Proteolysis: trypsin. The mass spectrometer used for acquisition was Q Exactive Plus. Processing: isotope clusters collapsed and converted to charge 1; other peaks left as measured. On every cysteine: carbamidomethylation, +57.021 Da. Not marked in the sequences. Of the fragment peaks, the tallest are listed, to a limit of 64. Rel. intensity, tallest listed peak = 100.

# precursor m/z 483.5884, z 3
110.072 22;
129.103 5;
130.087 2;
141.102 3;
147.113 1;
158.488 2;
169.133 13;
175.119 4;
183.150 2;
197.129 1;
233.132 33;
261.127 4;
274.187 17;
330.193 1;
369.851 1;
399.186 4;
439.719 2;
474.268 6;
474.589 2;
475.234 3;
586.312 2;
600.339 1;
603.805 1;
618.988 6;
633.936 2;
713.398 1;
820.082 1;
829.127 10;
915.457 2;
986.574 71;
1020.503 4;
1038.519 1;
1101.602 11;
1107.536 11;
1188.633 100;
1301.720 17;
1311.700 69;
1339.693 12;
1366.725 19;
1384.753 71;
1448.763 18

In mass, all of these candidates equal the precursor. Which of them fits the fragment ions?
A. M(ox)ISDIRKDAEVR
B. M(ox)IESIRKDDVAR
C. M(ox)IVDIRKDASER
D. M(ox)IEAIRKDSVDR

The answer is M(ox)ISDIRKDAEVR, option A.

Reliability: very high, 99%
Peak labels:
* 175.119 = y1
* 197.129 = b2-CH4SO
* 233.132 = a2
* 261.127 = b2
* 274.187 = y2
* 399.186 = b4-CH4SO
* 474.268 = y4
* 586.312 = y10-NH3^2
* 986.574 = y8
* 1101.602 = y9
* 1188.633 = y10
* 1301.720 = y11